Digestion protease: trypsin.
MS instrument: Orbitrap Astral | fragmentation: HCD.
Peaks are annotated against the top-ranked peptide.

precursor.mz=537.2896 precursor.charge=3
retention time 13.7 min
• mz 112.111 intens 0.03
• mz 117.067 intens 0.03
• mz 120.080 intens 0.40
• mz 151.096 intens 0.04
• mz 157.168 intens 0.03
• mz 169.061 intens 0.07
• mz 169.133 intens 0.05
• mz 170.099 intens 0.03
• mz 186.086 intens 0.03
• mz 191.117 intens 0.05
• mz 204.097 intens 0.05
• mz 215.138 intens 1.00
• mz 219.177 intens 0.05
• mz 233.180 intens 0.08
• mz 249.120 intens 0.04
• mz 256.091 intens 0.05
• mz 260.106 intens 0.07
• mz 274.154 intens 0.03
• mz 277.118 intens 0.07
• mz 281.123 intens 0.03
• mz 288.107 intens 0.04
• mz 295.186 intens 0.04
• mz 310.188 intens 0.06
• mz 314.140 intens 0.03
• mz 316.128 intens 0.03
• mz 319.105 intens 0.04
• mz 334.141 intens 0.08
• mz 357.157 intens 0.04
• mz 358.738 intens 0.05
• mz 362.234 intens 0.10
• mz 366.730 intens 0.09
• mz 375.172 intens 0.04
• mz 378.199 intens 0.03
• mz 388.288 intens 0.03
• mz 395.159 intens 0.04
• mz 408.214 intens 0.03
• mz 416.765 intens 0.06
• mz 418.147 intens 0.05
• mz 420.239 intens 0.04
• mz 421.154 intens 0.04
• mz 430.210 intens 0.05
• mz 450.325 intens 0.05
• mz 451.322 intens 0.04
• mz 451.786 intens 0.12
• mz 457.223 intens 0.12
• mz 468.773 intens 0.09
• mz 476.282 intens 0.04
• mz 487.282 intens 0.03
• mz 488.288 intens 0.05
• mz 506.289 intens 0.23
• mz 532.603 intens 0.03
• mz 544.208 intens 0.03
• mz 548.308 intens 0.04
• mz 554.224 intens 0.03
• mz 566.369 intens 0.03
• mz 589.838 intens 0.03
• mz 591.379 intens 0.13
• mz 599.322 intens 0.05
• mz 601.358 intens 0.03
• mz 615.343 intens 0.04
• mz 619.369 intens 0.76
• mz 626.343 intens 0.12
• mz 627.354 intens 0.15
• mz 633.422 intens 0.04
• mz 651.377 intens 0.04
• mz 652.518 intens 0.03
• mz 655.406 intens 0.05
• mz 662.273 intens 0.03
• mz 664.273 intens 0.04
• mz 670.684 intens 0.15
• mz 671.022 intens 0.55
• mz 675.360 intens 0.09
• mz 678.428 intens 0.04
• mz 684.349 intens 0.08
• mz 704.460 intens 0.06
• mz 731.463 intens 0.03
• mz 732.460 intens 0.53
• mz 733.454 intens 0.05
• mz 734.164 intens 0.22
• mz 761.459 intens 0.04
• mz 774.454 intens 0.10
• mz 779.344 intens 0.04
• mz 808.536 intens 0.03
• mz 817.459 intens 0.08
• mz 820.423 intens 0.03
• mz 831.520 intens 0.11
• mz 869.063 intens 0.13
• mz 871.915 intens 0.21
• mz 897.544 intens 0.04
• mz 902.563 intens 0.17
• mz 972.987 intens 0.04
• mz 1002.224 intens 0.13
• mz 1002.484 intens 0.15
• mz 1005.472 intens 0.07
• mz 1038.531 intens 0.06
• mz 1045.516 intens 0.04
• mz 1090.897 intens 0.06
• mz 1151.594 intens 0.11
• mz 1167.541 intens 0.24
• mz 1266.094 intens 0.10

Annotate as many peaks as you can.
[(215.138, "y2"), (375.172, "y3"), (779.344, "y7"), (362.234, "b1"), (506.289, "b3"), (619.369, "b4"), (732.460, "b5"), (831.520, "b6"), (902.563, "b7"), (357.157, "y3-H2O"), (488.288, "b3-H2O"), (601.358, "b4-H2O"), (591.379, "a4"), (704.460, "a5"), (316.128, "int(FEG-H2O)"), (334.141, "int(FEG)"), (120.080, "imm(F)")]

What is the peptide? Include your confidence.
(tmtpro)-GGSLIVAFEGC(cam)PV
Est. probability: 0.99

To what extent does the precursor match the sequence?
Since the calculated m/z is 537.2908, the error works out to -2.3 ppm.

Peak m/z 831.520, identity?
What appears at m/z 831.520 is b6, namely the first 6 residues (GGSLIV), charge 1+.

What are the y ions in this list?
y2, y3 and y7.

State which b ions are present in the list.
b1, b3, b4, b5, b6 and b7.